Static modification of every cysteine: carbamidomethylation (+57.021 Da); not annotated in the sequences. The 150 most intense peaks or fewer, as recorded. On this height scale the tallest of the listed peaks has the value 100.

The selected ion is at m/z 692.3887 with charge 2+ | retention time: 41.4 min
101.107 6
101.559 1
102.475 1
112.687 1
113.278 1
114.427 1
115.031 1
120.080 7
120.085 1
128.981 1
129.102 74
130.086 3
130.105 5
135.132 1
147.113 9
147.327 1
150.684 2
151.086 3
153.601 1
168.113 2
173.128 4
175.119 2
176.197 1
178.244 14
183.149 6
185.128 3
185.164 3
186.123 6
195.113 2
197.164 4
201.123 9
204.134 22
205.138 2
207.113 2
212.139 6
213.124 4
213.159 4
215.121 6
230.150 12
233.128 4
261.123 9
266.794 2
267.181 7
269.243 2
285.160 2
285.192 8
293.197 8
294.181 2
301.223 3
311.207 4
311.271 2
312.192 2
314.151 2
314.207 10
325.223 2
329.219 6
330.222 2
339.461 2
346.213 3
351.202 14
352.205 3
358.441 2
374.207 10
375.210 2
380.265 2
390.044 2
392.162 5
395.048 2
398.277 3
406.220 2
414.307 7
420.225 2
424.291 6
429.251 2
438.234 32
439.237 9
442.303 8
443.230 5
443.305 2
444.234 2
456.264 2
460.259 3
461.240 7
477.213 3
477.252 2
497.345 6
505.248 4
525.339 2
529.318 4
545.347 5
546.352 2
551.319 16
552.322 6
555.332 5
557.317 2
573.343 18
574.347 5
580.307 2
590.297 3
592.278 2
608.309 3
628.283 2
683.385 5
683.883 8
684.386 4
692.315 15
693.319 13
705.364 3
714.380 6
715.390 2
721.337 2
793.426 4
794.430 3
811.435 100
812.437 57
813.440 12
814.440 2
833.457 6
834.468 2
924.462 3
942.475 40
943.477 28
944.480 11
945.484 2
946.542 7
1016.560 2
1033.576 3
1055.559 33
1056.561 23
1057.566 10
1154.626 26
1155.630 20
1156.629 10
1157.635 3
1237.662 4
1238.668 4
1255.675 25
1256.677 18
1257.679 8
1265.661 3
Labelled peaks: a1 (101.107) | immonium F (120.080) | y1-18 (129.102) | y1-17 (130.086) | y1-18 M+1 (130.105) | y1 (147.113) | TV-28 internal (173.128) | VL-28 internal (185.164) | y2-18 (186.123) | TV internal (201.123) | y2 (204.134) | y2 M+1 (205.138) | b2-18 (212.139) | b2-17 (213.124) | VL internal (213.159) | b2 (230.150) | PY-28 internal (233.128) | PY internal (261.123) | a3 (301.223) | b3-18 (311.207) | b3-17 (312.192) | TVL internal (314.207) | b3 (329.219) | b3 M+1 (330.222) | y3 (351.202) | y3 M+1 (352.205) | PYI internal (374.207) | PYI internal M+1 (375.210) | MPY internal (392.162) | y7^2 (406.220) | a4 (414.307) | y4-18 (420.225) | b4-18 (424.291) | y4 (438.234) | y4 M+1 (439.237) | b4 (442.303) | b4 M+1 (443.305) | PYIS internal (461.240) | LMPY internal (505.248) | a5 (545.347) | a5 M+1 (546.352) | y5 (551.319) | y5 M+1 (552.322) | b5-18 (555.332) | b5 (573.343) | b5 M+1 (574.347) | PYISF internal (608.309) | precursor-18^2 (683.385) | y6 (714.380) | y6 M+1 (715.390) | y7-18 (793.426) | y7-18 M+1 (794.430) | y7 (811.435) | y7 M+1 (812.437) | y7 M+2 (813.440) | y7 M+3 (814.440) | b7 (833.457) | y8-18 (924.462) | y8 (942.475) | y8 M+1 (943.477) | y8 M+2 (944.480) | y8 M+3 (945.484) | b8 (946.542) | b9 (1033.576) | y9 (1055.559) | y9 M+1 (1056.561) | y9 M+2 (1057.566) | y10 (1154.626) | y10 M+1 (1155.630) | y10 M+2 (1156.629) | y10 M+3 (1157.635) | b11 (1237.662) | b11 M+1 (1238.668) | y11 (1255.675) | y11 M+1 (1256.677) | y11 M+2 (1257.679)
Peptide call: KTVLMPYISFGK
Assignment confidence: 0.99
Modified residues: none; Calculated mass: 1382.7632 Da; Mass error: -0.3 ppm; Matched intensity: 81%; Cleavages seen: 11 of 11; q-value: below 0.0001; Residues the ladder does not order: none

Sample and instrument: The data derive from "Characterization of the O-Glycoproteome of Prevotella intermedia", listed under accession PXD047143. Sample origin: Prevotella intermedia ATCC 25611 = DSM 20706. Enzyme used for proteolysis: trypsin. The instrument in this experiment was Orbitrap Fusion Lumos.